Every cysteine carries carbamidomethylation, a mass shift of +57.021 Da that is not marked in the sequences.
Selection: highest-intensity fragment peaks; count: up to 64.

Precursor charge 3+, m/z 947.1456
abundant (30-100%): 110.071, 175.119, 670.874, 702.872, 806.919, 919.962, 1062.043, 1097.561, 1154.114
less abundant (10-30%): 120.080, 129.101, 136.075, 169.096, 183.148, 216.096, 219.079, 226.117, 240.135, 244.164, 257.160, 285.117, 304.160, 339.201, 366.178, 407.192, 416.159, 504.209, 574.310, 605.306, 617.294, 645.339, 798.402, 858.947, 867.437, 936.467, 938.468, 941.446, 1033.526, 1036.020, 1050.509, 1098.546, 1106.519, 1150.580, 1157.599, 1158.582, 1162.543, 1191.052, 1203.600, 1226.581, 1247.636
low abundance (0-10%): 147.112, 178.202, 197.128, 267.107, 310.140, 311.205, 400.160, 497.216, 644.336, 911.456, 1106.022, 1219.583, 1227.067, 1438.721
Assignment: MSQSVLAGGGIPEPHLGCPGTYRSIVR (high, 90%)
Modified residues: only the fixed ones
Chemical formula: C122H199N37O37S2
Calculated mass: 2838.4269 Da
Cleavages seen: 10 of 26
Residues whose order the peaks leave open: M1-S2, Q3-V5, G9-I11, P14-S24, I25-V26
Peak labels: 110.071: imm(H), 136.075: imm(Y), 175.119: y1, 219.079: b2, 257.160: y2-NH3, 416.159: b4-H2O, 798.402: y14-NH3++, 806.919: y14++, 911.456: y16-NH3++, 919.962: y16++, 1033.526: y19++, 1062.043: y20++, 1097.561: y21++, 1098.546: b12, 1154.114: y22++, 1227.067: b24++, 1247.636: y11-H2O

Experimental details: Sample details: run type: standard. Fragmentation | HCD. The peptides are synthetic standards.